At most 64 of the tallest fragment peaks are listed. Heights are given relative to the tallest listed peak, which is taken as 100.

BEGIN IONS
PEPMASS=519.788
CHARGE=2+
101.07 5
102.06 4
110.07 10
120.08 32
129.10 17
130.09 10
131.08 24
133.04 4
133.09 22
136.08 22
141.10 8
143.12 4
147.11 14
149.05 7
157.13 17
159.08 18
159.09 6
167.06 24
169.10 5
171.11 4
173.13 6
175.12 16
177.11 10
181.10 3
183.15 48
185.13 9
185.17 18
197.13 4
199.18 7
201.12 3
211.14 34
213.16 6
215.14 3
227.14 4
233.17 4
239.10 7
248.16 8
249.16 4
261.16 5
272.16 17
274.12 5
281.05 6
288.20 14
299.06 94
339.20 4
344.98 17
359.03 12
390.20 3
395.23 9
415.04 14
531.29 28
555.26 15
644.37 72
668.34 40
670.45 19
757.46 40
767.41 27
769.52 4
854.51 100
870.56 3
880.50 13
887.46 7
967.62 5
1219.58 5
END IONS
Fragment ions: 147.11 -> y1 +K | 248.16 -> y2 +T | 395.23 -> y3 +F | 555.26 -> y4 +C[Carbamidomethyl] | 668.34 -> y5 +L | 767.41 -> y6 +V | 880.50 -> y7 +L | 159.08 -> b2 +SA | 272.16 -> b3 +L | 129.10 -> y1-H2O | 130.09 -> y1-NH3 | 131.08 -> a2 | 120.08 -> imm(F) | 133.04 -> imm(C(cam))
Best match: SALVLC[Carbamidomethyl]FTK (firm, 99%)
Modifications: carbamidomethylation on C6
Calculated monoisotopic mass: 1037.5580 Da
Intensity explained: 24%
Source protein: Nuclear pore complex protein (Tb11.02.0460, Q386L6)
Protein positions: 308-316
Protein's organism: Trypanosoma brucei
Residues whose order the peaks leave open: S1-A2

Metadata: The origin of the sample is Trypanosoma brucei. Conditions of this sample: material: cells; time: bloodstream form. Protein cleavage by trypsin. Measured on Q Exactive. Note that fragments of known charge are reported as if singly charged.